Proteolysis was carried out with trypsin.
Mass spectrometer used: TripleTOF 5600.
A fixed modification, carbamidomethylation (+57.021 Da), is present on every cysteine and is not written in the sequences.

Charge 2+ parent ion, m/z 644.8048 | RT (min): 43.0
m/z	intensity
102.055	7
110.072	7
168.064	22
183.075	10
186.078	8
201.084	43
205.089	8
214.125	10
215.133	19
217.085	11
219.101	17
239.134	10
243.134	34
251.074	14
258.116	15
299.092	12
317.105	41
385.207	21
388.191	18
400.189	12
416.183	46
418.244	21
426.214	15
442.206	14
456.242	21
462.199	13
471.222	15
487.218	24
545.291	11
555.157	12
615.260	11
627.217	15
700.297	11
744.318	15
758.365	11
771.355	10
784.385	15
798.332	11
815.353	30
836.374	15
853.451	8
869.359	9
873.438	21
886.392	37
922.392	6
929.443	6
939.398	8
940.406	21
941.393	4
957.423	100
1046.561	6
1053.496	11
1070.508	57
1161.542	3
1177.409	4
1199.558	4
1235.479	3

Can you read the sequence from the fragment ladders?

The neutral mass calculated from the precursor m/z 644.8048 and charge 2+ is 1287.595 Da.

The y series goes from the C-terminus, and its starting value is water plus a proton (19.018):
y2 219.101: +200.083 = a gap that fits A + E (order open)
y? 545.291: +326.190 = an unassigned stretch
y? 873.438: +328.147 = an unassigned stretch
Mass difference, last y ion to MH+: 415.16 = an unassigned stretch

b ions read from the N-terminal end; the starting point is a proton (1.007):
b? 317.105: +316.098 = an unassigned stretch
b? 416.183: +99.078 = V
b? 487.218: +71.035 = A
b? 744.318: +257.100 = a gap that fits A + W, or C(+57.02) + P, or E + Q (order open)
b? 815.353: +71.035 = A
b? 886.392: +71.039 = A
b? 957.423: +71.031 = A
b? 1070.508: +113.085 = L/I
b? 1199.558: +129.050 = E
Delta mass, final b ion to full peptide (MH+ minus water): 71.03 = A

That gives <gap 316.098>VA<gap 257.100>AAALEA; these steps do not settle the rest. Read L as L or I.

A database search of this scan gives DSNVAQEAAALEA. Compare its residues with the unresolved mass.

DSN accounts for the 316.098 gap (calc. 316.102).
QE accounts for the 257.100 gap (calc. 257.101).
Its calculated mass is 1287.594 Da, and the precursor gives 1287.595.

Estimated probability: 99%
Labelled peaks:
* 219.101 = y2
* 545.291 = y6
* 873.438 = y9
* 317.105 = b3
* 416.183 = b4
* 487.218 = b5
* 744.318 = b7
* 815.353 = b8
* 886.392 = b9
* 957.423 = b10
* 1070.508 = b11
* 1199.558 = b12
* 201.084 = y2-H2O
* 385.207 = y4-H2O
* 456.242 = y5-H2O
* 784.385 = y8-H2O
* 798.332 = b8-NH3
* 869.359 = b9-NH3
* 939.398 = b10-H2O
* 940.406 = b10-NH3
* 1053.496 = b11-NH3
* 243.134 = int. LE
* 102.055 = immonium E